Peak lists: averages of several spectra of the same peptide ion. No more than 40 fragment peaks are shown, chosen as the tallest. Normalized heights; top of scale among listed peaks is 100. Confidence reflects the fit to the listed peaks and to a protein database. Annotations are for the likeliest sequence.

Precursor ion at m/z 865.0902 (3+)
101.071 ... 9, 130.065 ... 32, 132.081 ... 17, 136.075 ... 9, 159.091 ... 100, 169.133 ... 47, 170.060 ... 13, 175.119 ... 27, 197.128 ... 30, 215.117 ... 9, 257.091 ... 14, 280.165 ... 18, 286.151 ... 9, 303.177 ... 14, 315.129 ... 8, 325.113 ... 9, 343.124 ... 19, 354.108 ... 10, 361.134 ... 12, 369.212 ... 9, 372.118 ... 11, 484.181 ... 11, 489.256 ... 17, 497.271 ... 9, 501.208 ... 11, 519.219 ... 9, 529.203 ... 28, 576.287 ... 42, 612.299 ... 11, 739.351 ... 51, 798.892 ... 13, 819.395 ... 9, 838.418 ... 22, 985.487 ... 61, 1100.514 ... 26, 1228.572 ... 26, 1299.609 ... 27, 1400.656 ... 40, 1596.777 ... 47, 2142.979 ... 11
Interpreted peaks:
175.119 → y1 +R
303.177 → y2 +Q
489.256 → y3 +W
576.287 → y4 +S
739.351 → y5 +Y
838.418 → y6 +V
985.487 → y7 +F
1100.514 → y8 +D
1228.572 → y9 +Q
1299.609 → y10 +A
1400.656 → y11 +T
1596.777 → y13 +PV
798.892 → y13++
2142.979 → y18
286.151 → y2-NH3
169.133 → internal PV-CO
197.128 → internal PV
315.129 → internal AQD
361.134 → internal SDGT
369.212 → internal PVTA
497.271 → internal PVTAQ
612.299 → internal PVTAQD
101.071 → Q immonium
136.075 → Y immonium
159.091 → W immonium
Sequence: KDAK(+8)WSDGTPVTAQDFVYSWQR
Confidence: secure, 99%
Modified residues: a heavy SILAC label on K4
Formula: C111[13C]6H169N29[15N]2O36
Share of listed intensity explained: 75%
Backbone bonds with an ion: 13 of 21
From protein: Periplasmic oligopeptide-binding protein OppA (oppA, P23843)
Order not shown by the fragments: K1-K4, W5-T9, P10-V11

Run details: Organism: Escherichia coli. Fragmented by HCD.